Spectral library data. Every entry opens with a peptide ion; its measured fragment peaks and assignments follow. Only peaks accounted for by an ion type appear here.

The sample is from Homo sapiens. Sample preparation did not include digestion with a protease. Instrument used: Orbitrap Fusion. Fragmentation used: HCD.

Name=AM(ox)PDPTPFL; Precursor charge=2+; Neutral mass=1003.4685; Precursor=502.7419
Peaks
mz 86.096 intensity 100 imm(L/I)
mz 120.081 intensity 45 imm(F)
mz 132.102 intensity 43 y1
mz 219.080 intensity 20 b2
mz 279.170 intensity 28 y2
mz 367.162 intensity 6 b4-CH4SO
mz 376.223 intensity 60 y3
mz 411.188 intensity 33 int. PDPT
mz 431.160 intensity 8 b4
mz 574.326 intensity 7 y5
mz 611.249 intensity 18 b6-H2O
mz 629.260 intensity 46 b6
mz 768.391 intensity 6 y7-H2O
mz 786.402 intensity 18 y7
mz 873.380 intensity 18 b8
Estimated probability: 99%